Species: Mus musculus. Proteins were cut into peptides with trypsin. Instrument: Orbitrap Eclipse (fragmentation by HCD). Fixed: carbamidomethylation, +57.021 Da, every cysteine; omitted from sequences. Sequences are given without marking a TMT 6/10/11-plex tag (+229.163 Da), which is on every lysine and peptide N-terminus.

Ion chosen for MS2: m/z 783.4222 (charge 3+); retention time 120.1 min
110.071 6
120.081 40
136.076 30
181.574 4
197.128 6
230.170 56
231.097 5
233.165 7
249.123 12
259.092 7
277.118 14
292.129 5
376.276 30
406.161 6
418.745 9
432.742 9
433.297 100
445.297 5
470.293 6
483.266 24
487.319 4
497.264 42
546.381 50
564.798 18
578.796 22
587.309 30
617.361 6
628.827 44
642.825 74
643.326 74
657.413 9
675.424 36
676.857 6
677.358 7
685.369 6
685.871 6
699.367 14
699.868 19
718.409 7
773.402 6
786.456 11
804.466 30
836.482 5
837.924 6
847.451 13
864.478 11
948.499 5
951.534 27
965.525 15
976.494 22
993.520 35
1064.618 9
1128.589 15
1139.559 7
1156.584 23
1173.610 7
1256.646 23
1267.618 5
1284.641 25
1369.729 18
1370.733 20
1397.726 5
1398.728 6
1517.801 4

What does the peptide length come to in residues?
Its length is 15 residues.

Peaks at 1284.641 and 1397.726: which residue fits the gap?
Gap: 113.085 | Match: leucine or isoleucine (L/I) | Residue mass: 113.084

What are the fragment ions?
y1 376.276 | y2 433.297 | y3 546.381 | y4 675.424 | y5 804.466 | y6 951.534 | y7 1064.618 | b2 487.319 | b5 864.478 | b5^2 432.742 | b6 993.520 | b6^2 497.264 | b7 1156.584 | b7^2 578.796 | b8 1284.641 | b8^2 642.825 | b9 1397.726 | b9^2 699.367 | y4-H2O 657.413 | y5-H2O 786.456 | b2-NH3 470.293 | b3-NH3 617.361 | b4-NH3 718.409 | b5-NH3 847.451 | b6-NH3 976.494 | b7-NH3 1139.559 | b8-NH3 1267.618 | a5 836.482 | a6 965.525 | a7 1128.589 | a8 1256.646 | a9 1369.729 | TE internal 231.097 | FT internal 249.123 | EE internal 259.092 | FE internal 277.118 | YQ internal 292.129 | FEE internal 406.161 | imm. F 120.081 | imm. Y 136.076 | whole tag 230.170 | b8^2 M+1 643.326 | b9^2 M+1 699.868 | a9 M+1 1370.733 | b9 M+1 1398.728

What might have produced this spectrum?
1. TRFTEEYQLFEELGK (high)

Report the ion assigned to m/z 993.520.
The identity of the m/z 993.520 peak is b6: the first 6 residues (TRFTEE), charge 1+.

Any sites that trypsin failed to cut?
The missed-cleavage count is 1, with no cut after R2.

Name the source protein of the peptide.
Calcium/calmodulin-dependent protein kinase type II subunit alpha (Camk2a, P11798), residues 7 to 21.

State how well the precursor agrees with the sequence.
Since the calculated m/z is 783.4228, the error works out to -0.8 ppm.